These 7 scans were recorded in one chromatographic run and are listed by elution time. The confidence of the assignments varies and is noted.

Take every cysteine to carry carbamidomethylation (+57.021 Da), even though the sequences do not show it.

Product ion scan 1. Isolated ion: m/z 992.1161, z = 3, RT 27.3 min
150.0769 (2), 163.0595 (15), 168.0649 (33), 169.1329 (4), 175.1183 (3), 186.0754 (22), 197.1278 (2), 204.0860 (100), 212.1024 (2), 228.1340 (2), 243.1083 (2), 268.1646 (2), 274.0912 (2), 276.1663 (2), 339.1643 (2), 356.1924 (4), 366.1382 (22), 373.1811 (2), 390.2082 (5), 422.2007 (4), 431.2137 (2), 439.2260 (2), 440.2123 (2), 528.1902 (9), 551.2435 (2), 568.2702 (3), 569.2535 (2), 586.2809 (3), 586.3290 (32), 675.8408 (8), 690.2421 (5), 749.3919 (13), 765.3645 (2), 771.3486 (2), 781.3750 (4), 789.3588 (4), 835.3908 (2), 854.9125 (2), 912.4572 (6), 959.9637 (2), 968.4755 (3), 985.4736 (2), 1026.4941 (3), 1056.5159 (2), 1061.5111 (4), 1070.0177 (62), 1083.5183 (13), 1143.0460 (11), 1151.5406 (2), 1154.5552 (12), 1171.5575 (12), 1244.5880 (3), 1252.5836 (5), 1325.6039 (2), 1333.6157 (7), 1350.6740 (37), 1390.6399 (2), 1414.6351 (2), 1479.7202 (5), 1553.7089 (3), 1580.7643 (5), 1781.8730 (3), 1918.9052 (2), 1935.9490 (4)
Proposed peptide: LN[Glycan:HexNAc2Hex3Fuc1]QTEPVAGNYYPVNTR
Estimated probability: 90%
Alternatives: none
PTMs: an N-glycan of composition HexNAc2Hex3Fuc1 on N2; Precursor error: +0.9 ppm
Peaks accounted for:
150.0769 2 ?
163.0595 15 ?
168.0649 33 HexNAc-2H2O oxonium
169.1329 4 internal PV-CO
175.1183 3 y1
186.0754 22 HexNAc-H2O oxonium
197.1278 2 internal PV
204.0860 100 HexNAc oxonium
212.1024 2 ?
228.1340 2 b2
243.1083 2 internal NQ
268.1646 2 internal PVA
274.0912 2 ?
276.1663 2 y2
339.1643 2 b3-NH3
356.1924 4 b3
366.1382 22 HexHexNAc oxonium
373.1811 2 y3-NH3
390.2082 5 y3
422.2007 4 ?
431.2137 2 ?
439.2260 2 b4-H2O
440.2123 2 b4-NH3
528.1902 9 Hex2HexNAc oxonium
551.2435 2 ?
568.2702 3 b5-H2O
569.2535 2 b5-NH3
586.2809 3 b5
586.3290 32 y5
675.8408 8 y12++
690.2421 5 ?
749.3919 13 y6
765.3645 2 ?
771.3486 2 ?
781.3750 4 Y2+++
789.3588 4 ?
835.3908 2 Y3+++
854.9125 2 y15++
912.4572 6 y7
959.9637 2 ?
968.4755 3 Y0++
985.4736 2 ?
1026.4941 3 y8
1056.5159 2 ?
1061.5111 4 ?
1070.0177 62 Y1++
1083.5183 13 y9
1143.0460 11 Y1+Fuc++
1151.5406 2 ?
1154.5552 12 y10
1171.5575 12 Y2++
1244.5880 3 Y2+Fuc++
1252.5836 5 Y3++
1325.6039 2 ?
1333.6157 7 ?
1350.6740 37 y12
1390.6399 2 ?
1414.6351 2 Y5++
1479.7202 5 y13
1553.7089 3 ?
1580.7643 5 y14
1781.8730 3 ?
1918.9052 2 ?
1935.9490 4 Y0

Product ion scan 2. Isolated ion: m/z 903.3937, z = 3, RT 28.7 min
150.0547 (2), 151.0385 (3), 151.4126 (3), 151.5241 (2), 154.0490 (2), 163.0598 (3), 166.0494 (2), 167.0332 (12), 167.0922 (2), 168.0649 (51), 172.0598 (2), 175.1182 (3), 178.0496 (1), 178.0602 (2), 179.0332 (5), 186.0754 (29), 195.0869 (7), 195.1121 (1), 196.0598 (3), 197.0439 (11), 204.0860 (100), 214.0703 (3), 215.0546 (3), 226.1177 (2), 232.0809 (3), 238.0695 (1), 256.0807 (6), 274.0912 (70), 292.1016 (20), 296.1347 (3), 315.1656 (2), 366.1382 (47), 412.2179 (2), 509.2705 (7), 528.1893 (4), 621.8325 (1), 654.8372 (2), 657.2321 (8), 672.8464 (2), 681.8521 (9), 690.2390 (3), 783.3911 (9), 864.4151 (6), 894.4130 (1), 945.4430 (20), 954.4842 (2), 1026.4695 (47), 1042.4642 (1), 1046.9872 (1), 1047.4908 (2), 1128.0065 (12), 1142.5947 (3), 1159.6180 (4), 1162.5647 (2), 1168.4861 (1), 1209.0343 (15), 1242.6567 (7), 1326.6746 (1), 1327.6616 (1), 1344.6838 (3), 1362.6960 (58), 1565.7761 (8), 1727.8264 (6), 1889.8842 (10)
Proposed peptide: GHTLTLN[Glycan:HexNAc3Hex4NeuAc1]FTR
Estimated probability: 90%
Alternatives: none
PTMs: an N-glycan of composition HexNAc3Hex4NeuAc1 on N7; Precursor error: -0.0 ppm
Peaks accounted for:
150.0547 2 ?
151.0385 3 ?
151.4126 3 ?
151.5241 2 ?
154.0490 2 ?
163.0598 3 ?
166.0494 2 ?
167.0332 12 ?
167.0922 2 a2
168.0649 51 HexNAc-2H2O oxonium
172.0598 2 ?
175.1182 3 y1
178.0496 1 ?
178.0602 2 ?
179.0332 5 ?
186.0754 29 HexNAc-H2O oxonium
195.0869 7 b2
195.1121 1 ?
196.0598 3 ?
197.0439 11 ?
204.0860 100 HexNAc oxonium
214.0703 3 ?
215.0546 3 ?
226.1177 2 ?
232.0809 3 ?
238.0695 1 ?
256.0807 6 ?
274.0912 70 NeuAc-H2O oxonium
292.1016 20 NeuAc oxonium
296.1347 3 b3
315.1656 2 ?
366.1382 47 HexHexNAc oxonium
412.2179 2 ?
509.2705 7 ?
528.1893 4 Hex2HexNAc oxonium
621.8325 1 ?
654.8372 2 ?
657.2321 8 HexHexNAcNeuAc oxonium
672.8464 2 ?
681.8521 9 Y1++
690.2390 3 ?
783.3911 9 Y2++
864.4151 6 Y3++
894.4130 1 ?
945.4430 20 Y4++
954.4842 2 ?
1026.4695 47 Y5++
1042.4642 1 ?
1046.9872 1 ?
1047.4908 2 ?
1128.0065 12 ?
1142.5947 3 ?
1159.6180 4 Y0
1162.5647 2 ?
1168.4861 1 ?
1209.0343 15 ?
1242.6567 7 ?
1326.6746 1 ?
1327.6616 1 ?
1344.6838 3 ?
1362.6960 58 Y1
1565.7761 8 Y2
1727.8264 6 Y3
1889.8842 10 Y4

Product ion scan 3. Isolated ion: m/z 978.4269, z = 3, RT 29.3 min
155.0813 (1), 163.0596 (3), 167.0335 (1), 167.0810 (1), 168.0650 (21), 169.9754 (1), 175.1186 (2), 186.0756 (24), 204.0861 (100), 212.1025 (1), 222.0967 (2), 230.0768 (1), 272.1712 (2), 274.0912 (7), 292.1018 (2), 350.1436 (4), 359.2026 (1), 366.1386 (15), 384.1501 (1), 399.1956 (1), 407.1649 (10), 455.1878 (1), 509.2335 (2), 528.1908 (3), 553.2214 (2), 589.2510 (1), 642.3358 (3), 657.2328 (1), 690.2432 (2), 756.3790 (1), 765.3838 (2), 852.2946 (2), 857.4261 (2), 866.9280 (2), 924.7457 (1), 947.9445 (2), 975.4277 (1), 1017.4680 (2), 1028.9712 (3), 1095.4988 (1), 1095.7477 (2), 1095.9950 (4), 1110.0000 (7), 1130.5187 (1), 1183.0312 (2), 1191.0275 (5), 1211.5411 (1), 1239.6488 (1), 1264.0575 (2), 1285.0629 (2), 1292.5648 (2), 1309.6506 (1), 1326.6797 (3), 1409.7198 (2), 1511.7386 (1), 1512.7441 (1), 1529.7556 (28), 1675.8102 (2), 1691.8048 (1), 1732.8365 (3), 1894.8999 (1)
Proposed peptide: LENITNPWSPR, glycosylated (about 1607 Da of glycan, composition uncertain)
Estimated probability: 90%
Alternatives: none
Peaks accounted for:
155.0813 1 ?
163.0596 3 ?
167.0335 1 ?
167.0810 1 ?
168.0650 21 HexNAc-2H2O oxonium
169.9754 1 ?
175.1186 2 y1
186.0756 24 HexNAc-H2O oxonium
204.0861 100 HexNAc oxonium
212.1025 1 internal NP
222.0967 2 ?
230.0768 1 ?
272.1712 2 y2
274.0912 7 ?
292.1018 2 ?
350.1436 4 ?
359.2026 1 y3
366.1386 15 HexHexNAc oxonium
384.1501 1 ?
399.1956 1 ?
407.1649 10 ?
455.1878 1 ?
509.2335 2 ?
528.1908 3 Hex2HexNAc oxonium
553.2214 2 ?
589.2510 1 ?
642.3358 3 y5
657.2328 1 ?
690.2432 2 ?
756.3790 1 y6
765.3838 2 b7-NH3
852.2946 2 ?
857.4261 2 y7
866.9280 2 Y2++
924.7457 1 ?
947.9445 2 Y3++
975.4277 1 ?
1017.4680 2 ?
1028.9712 3 Y4++
1095.4988 1 ?
1095.7477 2 ?
1095.9950 4 ?
1110.0000 7 Y5++
1130.5187 1 ?
1183.0312 2 ?
1191.0275 5 ?
1211.5411 1 ?
1239.6488 1 ?
1264.0575 2 ?
1285.0629 2 ?
1292.5648 2 ?
1309.6506 1 ?
1326.6797 3 Y0
1409.7198 2 ?
1511.7386 1 ?
1512.7441 1 ?
1529.7556 28 Y1
1675.8102 2 Y1+Fuc
1691.8048 1 ?
1732.8365 3 Y2
1894.8999 1 Y3

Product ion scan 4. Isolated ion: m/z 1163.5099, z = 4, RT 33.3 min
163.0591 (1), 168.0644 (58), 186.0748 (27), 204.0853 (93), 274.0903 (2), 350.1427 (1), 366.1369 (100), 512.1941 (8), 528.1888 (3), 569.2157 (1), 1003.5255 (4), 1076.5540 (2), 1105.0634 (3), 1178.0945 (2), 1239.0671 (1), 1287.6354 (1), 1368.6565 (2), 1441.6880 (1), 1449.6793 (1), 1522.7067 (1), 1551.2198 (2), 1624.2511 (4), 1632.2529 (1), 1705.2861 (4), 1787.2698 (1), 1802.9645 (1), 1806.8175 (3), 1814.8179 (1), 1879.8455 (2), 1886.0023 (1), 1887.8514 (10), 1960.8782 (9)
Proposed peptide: none found

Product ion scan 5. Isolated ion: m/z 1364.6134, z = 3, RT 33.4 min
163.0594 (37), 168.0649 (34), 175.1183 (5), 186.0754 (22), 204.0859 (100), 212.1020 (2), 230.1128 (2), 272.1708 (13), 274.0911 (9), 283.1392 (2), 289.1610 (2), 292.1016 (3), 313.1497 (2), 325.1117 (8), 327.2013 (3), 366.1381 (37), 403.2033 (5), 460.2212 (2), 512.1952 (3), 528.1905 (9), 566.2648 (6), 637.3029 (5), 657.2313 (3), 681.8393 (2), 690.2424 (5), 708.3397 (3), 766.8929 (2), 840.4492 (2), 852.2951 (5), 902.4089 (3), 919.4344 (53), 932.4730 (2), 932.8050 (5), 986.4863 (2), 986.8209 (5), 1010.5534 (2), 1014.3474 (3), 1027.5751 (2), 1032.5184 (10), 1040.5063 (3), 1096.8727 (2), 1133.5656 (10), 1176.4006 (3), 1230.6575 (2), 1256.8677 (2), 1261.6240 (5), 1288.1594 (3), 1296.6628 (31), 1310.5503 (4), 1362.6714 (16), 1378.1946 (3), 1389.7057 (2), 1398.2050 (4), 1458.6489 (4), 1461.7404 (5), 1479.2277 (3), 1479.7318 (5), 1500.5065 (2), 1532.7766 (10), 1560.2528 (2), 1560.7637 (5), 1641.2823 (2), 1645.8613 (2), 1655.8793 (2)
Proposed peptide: VNLTTNTIAVTQTLPNAAYNNR carrying about 1703 Da of N-glycan of unsettled composition
Estimated probability: 90%
Alternatives: none
Peaks accounted for:
163.0594 37 ?
168.0649 34 HexNAc-2H2O oxonium
175.1183 5 y1
186.0754 22 HexNAc-H2O oxonium
204.0859 100 HexNAc oxonium
212.1020 2 internal PN
230.1128 2 internal TQ
272.1708 13 ?
274.0911 9 ?
283.1392 2 internal PNA
289.1610 2 y2
292.1016 3 ?
313.1497 2 ?
325.1117 8 ?
327.2013 3 b3
366.1381 37 HexHexNAc oxonium
403.2033 5 y3
460.2212 2 y8++
512.1952 3 ?
528.1905 9 Hex2HexNAc oxonium
566.2648 6 y4
637.3029 5 y5
657.2313 3 ?
681.8393 2 y12++
690.2424 5 ?
708.3397 3 y6
766.8929 2 y14++
840.4492 2 b8-NH3
852.2951 5 ?
902.4089 3 y8-NH3
919.4344 53 y8
932.4730 2 Y2+++
932.8050 5 Y2+++ 13C
986.4863 2 Y3+++
986.8209 5 Y3+++ 13C
1010.5534 2 b10-NH3
1014.3474 3 ?
1027.5751 2 b10
1032.5184 10 y9
1040.5063 3 Y4+++
1096.8727 2 ?
1133.5656 10 y10
1176.4006 3 ?
1230.6575 2 ?
1256.8677 2 ?
1261.6240 5 y11
1288.1594 3 ?
1296.6628 31 Y1++
1310.5503 4 ?
1362.6714 16 y12
1378.1946 3 ?
1389.7057 2 ?
1398.2050 4 Y2++
1458.6489 4 ?
1461.7404 5 y13
1479.2277 3 Y3++
1479.7318 5 Y3++ 13C
1500.5065 2 ?
1532.7766 10 y14
1560.2528 2 Y4++
1560.7637 5 Y4++ 13C
1641.2823 2 Y5++
1645.8613 2 y15
1655.8793 2 ?

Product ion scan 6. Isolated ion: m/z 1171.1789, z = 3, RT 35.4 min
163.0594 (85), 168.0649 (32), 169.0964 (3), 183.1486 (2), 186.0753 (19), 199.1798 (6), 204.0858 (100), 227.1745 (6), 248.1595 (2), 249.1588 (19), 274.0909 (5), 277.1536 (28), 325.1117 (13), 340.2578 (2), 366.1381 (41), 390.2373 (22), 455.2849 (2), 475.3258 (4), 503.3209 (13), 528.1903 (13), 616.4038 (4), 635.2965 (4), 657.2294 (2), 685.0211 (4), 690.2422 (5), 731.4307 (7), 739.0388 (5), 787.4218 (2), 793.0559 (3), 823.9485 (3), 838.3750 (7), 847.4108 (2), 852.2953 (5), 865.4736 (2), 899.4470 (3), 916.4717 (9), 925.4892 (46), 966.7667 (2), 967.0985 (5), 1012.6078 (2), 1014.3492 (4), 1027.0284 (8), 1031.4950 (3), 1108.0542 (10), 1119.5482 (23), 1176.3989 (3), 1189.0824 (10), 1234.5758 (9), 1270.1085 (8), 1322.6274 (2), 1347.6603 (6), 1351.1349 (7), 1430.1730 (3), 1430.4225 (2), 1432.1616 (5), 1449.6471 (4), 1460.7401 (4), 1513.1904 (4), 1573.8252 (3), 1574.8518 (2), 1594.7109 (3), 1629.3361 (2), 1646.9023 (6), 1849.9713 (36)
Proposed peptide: YIIILDPAISGNETK carrying about 1865 Da of N-glycan of unsettled composition
Estimated probability: 90%
Alternatives: none
Peaks accounted for:
163.0594 85 ?
168.0649 32 HexNAc-2H2O oxonium
169.0964 3 internal PA
183.1486 2 ?
186.0753 19 HexNAc-H2O oxonium
199.1798 6 internal II-CO
204.0858 100 HexNAc oxonium
227.1745 6 internal II
248.1595 2 y2
249.1588 19 a2
274.0909 5 ?
277.1536 28 b2
325.1117 13 ?
340.2578 2 internal III
366.1381 41 HexHexNAc oxonium
390.2373 22 b3
455.2849 2 internal IILD
475.3258 4 a4
503.3209 13 b4
528.1903 13 Hex2HexNAc oxonium
616.4038 4 b5
635.2965 4 y6
657.2294 2 ?
685.0211 4 Y2+++
690.2422 5 ?
731.4307 7 b6
739.0388 5 Y3+++
787.4218 2 ?
793.0559 3 Y4+++
823.9485 3 Y0++
838.3750 7 ?
847.4108 2 ?
852.2953 5 ?
865.4736 2 ?
899.4470 3 y9-NH3
916.4717 9 y9
925.4892 46 Y1++
966.7667 2 ?
967.0985 5 ?
1012.6078 2 b9
1014.3492 4 ?
1027.0284 8 Y2++
1031.4950 3 y10
1108.0542 10 Y3++
1119.5482 23 ?
1176.3989 3 ?
1189.0824 10 Y4++
1234.5758 9 ?
1270.1085 8 Y5++
1322.6274 2 ?
1347.6603 6 ?
1351.1349 7 ?
1430.1730 3 ?
1430.4225 2 ?
1432.1616 5 ?
1449.6471 4 ?
1460.7401 4 ?
1513.1904 4 ?
1573.8252 3 ?
1574.8518 2 ?
1594.7109 3 ?
1629.3361 2 ?
1646.9023 6 Y0
1849.9713 36 Y1

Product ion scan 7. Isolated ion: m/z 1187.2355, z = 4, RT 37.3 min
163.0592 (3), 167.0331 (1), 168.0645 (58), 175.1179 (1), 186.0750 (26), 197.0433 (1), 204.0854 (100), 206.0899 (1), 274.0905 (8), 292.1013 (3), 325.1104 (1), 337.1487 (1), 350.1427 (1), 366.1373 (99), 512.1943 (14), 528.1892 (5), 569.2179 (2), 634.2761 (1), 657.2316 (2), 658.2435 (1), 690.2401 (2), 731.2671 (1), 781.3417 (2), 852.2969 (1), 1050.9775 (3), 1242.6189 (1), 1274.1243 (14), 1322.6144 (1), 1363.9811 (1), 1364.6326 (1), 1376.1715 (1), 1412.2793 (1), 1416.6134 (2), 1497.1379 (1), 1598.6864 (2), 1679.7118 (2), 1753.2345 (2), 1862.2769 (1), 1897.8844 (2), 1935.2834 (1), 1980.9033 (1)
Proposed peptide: NFSVQWNQIFSENER carrying about 2848 Da of N-glycan of unsettled composition
Estimated probability: 90%
Alternatives: none
Peaks accounted for:
163.0592 3 ?
167.0331 1 ?
168.0645 58 HexNAc-2H2O oxonium
175.1179 1 y1
186.0750 26 HexNAc-H2O oxonium
197.0433 1 ?
204.0854 100 HexNAc oxonium
206.0899 1 ?
274.0905 8 ?
292.1013 3 ?
325.1104 1 ?
337.1487 1 ?
350.1427 1 ?
366.1373 99 HexHexNAc oxonium
512.1943 14 HexHexNAcFuc oxonium
528.1892 5 Hex2HexNAc oxonium
569.2179 2 ?
634.2761 1 y5
657.2316 2 ?
658.2435 1 ?
690.2401 2 ?
731.2671 1 ?
781.3417 2 y6
852.2969 1 ?
1050.9775 3 Y1++
1242.6189 1 ?
1274.1243 14 ?
1322.6144 1 y10
1363.9811 1 ?
1364.6326 1 ?
1376.1715 1 ?
1412.2793 1 ?
1416.6134 2 ?
1497.1379 1 ?
1598.6864 2 ?
1679.7118 2 ?
1753.2345 2 ?
1862.2769 1 ?
1897.8844 2 Y0
1935.2834 1 ?
1980.9033 1 ?

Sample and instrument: Proteolysis was carried out with trypsin. Fragmented by HCD.